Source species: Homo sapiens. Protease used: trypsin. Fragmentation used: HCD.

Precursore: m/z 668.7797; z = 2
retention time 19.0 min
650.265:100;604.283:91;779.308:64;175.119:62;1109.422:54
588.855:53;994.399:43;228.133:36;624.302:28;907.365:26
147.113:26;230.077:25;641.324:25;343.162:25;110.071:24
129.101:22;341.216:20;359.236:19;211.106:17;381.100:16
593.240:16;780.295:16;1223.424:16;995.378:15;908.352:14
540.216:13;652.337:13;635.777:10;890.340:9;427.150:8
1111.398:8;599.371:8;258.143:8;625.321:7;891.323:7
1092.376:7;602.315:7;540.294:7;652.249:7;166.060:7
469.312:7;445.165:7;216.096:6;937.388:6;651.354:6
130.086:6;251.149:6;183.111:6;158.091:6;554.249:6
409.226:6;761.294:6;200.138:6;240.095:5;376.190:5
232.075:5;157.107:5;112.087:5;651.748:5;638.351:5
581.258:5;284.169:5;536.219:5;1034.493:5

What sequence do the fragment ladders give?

Neutral precursor mass: 1335.545 Da, from m/z 668.7797 at charge 2+.

y ions in order from the C-terminus, measured from water plus a proton (19.018):
y1 175.119: +156.101 = R
y3 376.190: +201.071 = possibly N + S (order not shown)
y4 536.219: +160.029 = C(+57.02)
y5 593.240: +57.021 = G
y6 650.265: +57.025 = G
y7 779.308: +129.043 = E
y8 907.365: +128.057 = Q
y9 994.399: +87.034 = S
y10 1109.422: +115.023 = D
Final y -> MH+: 227.13 = possibly A + R, or L/I + N, or Q + V (order not shown)

b series | from N-terminus | start H+ (1.007):
b2 228.133: +227.126 = possibly A + R, or L/I + N, or Q + V (order not shown)
b3 343.162: +115.029 = D

What the steps support is {227.126}DSQEGGC[+57.0215]{201.071}R; they leave the rest open.

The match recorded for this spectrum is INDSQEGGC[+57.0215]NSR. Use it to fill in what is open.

227.126: IN, 227.127 by calculation
201.071: NS, 201.075 by calculation
The whole peptide comes to 1335.547 Da, against 1335.545 measured.

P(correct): 99%
Annotation: 650.265 is y6; 779.308 is y7; 175.119 is y1; 1109.422 is y10; 994.399 is y9; 228.133 is b2; 907.365 is y8; 230.077 is int(ND); 343.162 is b3; 211.106 is b2-NH3; 593.240 is y5; 890.340 is y8-NH3; 445.165 is int(NDSQ); 216.096 is int(SQ); 158.091 is y1-NH3; 761.294 is y7-H2O; 200.138 is a2; 376.190 is y3; 157.107 is y1-H2O; 112.087 is imm. R-NH3; 536.219 is y4